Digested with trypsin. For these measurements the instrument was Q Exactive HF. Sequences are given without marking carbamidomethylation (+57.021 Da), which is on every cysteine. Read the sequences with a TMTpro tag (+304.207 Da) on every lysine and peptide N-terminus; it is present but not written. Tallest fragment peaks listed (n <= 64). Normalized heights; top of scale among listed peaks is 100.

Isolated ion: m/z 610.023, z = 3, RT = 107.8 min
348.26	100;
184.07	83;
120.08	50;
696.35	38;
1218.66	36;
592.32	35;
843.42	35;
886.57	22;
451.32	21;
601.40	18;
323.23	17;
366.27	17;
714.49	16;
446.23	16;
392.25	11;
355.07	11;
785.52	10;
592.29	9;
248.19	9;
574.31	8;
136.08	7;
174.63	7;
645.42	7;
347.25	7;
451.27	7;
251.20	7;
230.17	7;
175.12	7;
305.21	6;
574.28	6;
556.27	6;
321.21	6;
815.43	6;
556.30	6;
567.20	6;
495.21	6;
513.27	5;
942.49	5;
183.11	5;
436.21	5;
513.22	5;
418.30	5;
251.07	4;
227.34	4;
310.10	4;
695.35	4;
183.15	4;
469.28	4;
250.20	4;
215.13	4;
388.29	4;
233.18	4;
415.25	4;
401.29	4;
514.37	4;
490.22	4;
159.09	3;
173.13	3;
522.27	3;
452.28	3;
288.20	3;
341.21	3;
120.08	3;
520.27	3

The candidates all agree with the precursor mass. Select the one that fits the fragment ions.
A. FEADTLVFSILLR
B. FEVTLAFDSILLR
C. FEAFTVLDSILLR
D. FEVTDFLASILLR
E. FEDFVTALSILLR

E = FEDFVTALSILLR.

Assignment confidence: very strong
Fragment assignments:
  120.08 Imm-F
  175.12 y1
  288.20 y2
  305.21 intact tag
  401.29 y3
  452.28 b1
  514.37 y4
  601.40 y5
  696.35 b3
  714.49 y6
  785.52 y7
  815.43 a4
  843.42 b4
  886.57 y8
  942.49 b5